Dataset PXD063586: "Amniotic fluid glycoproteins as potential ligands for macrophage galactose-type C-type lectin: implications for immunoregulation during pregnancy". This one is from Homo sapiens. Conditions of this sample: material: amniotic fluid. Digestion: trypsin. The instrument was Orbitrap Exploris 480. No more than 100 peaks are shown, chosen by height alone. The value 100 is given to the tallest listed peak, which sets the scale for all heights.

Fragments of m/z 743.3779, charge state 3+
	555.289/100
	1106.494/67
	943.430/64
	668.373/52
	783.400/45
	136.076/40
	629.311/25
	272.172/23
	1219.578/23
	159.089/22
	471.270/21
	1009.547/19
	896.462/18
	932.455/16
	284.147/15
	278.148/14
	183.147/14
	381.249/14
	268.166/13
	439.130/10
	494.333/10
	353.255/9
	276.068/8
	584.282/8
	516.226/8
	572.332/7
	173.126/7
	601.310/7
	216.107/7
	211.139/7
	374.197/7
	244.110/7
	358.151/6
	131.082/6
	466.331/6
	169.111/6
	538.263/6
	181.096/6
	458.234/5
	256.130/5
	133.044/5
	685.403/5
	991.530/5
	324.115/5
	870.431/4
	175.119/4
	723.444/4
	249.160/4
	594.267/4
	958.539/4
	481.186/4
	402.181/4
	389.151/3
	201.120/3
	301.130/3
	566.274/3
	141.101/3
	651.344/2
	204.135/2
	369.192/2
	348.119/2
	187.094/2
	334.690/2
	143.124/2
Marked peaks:
175.12  y(1)+ +R
272.17  y(2)+ +P
458.23  y(3)+ +E[Carbamidomethyl]
555.29  y(4)+ +P
278.15  y(4)++
668.37  y(5)+ +L
334.69  y(5)++
783.40  y(6)+ +D
943.43  y(7)+ +C[Carbamidomethyl]
1106.49  y(8)+ +Y
1219.58  y(9)+ +L
402.18  b(4)+
516.23  b(5)+ +N
629.31  b(6)+ +I
896.46  b(9)+ +PIG
1009.55  b(10)+ +L
538.26  y(4)-NH3+
651.34  y(5)-NH3+
991.53  b(10)-H2O+
131.08  a(2)+
601.31  a(6)+
244.11  internal GW
268.17  internal PIG
301.13  internal WN
358.15  internal GWN
381.25  internal IPIG
389.15  internal C[Carbamidomethyl]DL
439.13  internal YC[Carbamidomethyl]D
494.33  internal PIGLL
133.04  Imm-C(cam)
136.08  Imm-Y
Likeliest peptide: SAGWNIPIGLLYC[Carbamidomethyl]DLPE[Carbamidomethyl]PR - very likely, 90%
Formula: C101H154N26O29S; Intensity explained: 73%; Protein match: Serotransferrin (TF, P02787); Residues: 144-162; Order not shown by the fragments: S1-W4, P7-G9